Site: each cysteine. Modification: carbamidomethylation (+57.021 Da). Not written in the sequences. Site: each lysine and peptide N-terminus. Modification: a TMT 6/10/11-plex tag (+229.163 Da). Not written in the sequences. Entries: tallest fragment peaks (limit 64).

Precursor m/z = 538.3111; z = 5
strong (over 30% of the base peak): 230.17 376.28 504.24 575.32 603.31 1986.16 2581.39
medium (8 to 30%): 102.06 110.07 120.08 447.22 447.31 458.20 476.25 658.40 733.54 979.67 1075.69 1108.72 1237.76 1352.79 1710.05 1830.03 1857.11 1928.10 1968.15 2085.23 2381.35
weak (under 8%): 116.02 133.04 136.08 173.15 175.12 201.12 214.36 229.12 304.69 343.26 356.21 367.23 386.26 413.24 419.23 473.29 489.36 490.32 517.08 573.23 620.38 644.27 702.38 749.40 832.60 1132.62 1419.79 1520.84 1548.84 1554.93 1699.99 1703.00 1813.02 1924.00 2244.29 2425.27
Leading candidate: GCGVVEFKDEEFVKK
Estimated probability: 99%
Calculated mass: 2686.5175 Da | Error: +0.6 ppm | From protein: Myelin expression factor 2 (MYEF2, Q9P2K5) | Organism: Homo sapiens
Peaks accounted for: immonium E = 102.06, immonium F = 120.08, immonium C(cam) = 133.04, internal-VE-CO = 201.12, internal-VE = 229.12, intact tag = 230.17, y1 = 376.28, a2 = 419.23, b2 = 447.22, internal-KD = 473.29, a3 = 476.25, b3 = 504.24, a4 = 575.32, b4 = 603.31, b5 = 702.38, y2 = 733.54, internal-EFKD = 749.40, y3 = 832.60, y4 = 979.67, y5 = 1108.72, y6 = 1237.76, y7 = 1352.79, y8 = 1710.05, y9 = 1857.11, y10-H2O = 1968.15, y10 = 1986.16, y11 = 2085.23

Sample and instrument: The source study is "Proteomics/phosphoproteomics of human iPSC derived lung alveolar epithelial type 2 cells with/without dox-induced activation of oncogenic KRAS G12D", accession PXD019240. Sampled organism(s): Homo sapiens. Experimental condition: strain: iPSC line with NKX2-1 GFP and SFTPC tdTomato reporters; material: iPSC-derived alveolar epithelial type 2 cells; genotype: doxycycline-inducible KRAS G12D in AAVS1; extract: whole proteome; tmt mix: doxycycline vs vehicle. Protease: trypsin. Run on Q Exactive HF-X. Fragment peaks have been charge-reduced to 1+ wherever their charge could be determined.